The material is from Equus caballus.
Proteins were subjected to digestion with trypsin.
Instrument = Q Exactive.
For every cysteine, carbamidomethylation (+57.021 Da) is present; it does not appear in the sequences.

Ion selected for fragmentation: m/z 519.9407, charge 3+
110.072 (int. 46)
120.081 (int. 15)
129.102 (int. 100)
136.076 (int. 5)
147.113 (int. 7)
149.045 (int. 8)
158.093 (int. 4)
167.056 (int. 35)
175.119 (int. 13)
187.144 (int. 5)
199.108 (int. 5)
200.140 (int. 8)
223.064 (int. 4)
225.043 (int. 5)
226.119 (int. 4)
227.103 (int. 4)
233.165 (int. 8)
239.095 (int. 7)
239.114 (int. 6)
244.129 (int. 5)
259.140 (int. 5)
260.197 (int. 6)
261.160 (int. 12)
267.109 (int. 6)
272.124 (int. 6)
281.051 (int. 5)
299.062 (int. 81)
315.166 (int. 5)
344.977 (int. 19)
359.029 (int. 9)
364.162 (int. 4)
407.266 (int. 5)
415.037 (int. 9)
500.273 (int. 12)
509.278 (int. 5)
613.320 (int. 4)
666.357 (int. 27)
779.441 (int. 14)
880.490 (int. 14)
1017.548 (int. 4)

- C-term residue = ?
  Arginine (R)

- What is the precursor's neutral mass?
  1556.800 Da, from (m/z − 1.00728) × 3.

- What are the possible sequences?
  AKDPEHTLFGSVTR
Chance of being right: 99%
Alternative assignments: -

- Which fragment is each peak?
  175.119 y1
666.357 y6
779.441 y7
880.490 y8
1017.548 y9
509.278 y9++
200.140 b2
315.166 b3
158.093 y1-NH3
259.140 y2-NH3
500.273 y9-H2O++
613.320 y11-H2O++
226.119 internal GSV-H2O
244.129 internal GSV
364.162 internal PEH
110.072 imm. H
120.081 imm. F

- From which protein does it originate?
  Complement C1s subcomponent (C1S, A0A9L0SXE9), residues 391 to 404.

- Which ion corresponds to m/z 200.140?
  Peak at m/z 200.140, assigned b2: the first 2 residues (AK), charge 1+.